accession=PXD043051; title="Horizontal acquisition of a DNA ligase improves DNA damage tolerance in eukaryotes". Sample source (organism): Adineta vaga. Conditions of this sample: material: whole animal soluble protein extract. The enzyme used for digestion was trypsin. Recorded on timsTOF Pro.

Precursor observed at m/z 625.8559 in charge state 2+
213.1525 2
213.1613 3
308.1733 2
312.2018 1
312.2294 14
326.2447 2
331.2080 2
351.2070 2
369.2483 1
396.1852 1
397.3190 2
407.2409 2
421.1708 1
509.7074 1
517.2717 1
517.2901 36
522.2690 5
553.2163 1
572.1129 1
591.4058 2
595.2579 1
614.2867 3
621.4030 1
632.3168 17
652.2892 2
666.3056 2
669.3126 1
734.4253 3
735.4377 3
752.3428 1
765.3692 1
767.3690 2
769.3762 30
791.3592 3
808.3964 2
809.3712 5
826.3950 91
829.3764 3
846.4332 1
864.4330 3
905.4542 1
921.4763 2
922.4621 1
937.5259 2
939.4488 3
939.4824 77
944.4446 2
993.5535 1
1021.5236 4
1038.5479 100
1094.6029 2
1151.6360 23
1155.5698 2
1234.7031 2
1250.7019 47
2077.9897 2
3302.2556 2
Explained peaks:
- y(3), 331.2080
- y(4), 517.2901
- y(5), 632.3168
- y(6), 769.3762
- y(7), 826.3950
- y(8), 939.4824
- y(9), 1038.5479
- y(10), 1151.6360
- b(2), 213.1613
- b(3), 312.2294
- b(7), 734.4253
- y(6)-17, 752.3428
- y(7)-17, 809.3712
- y(8)-18, 921.4763
- y(8)-17, 922.4621
- y(9)-17, 1021.5236
- precursor, 1250.7019
- int LGH, 308.1733
- int IVL, 326.2447
- int VLGH, 407.2409
Match: VIVLGHDWGVR, confident
Modifications: none
Elemental formula: C58H91N17O14
Precursor mass error: +3.3 ppm
Bond coverage: 8 of 10
Precursor neutral mass: 1249.697 Da
Residues the ladder does not order: G9-R11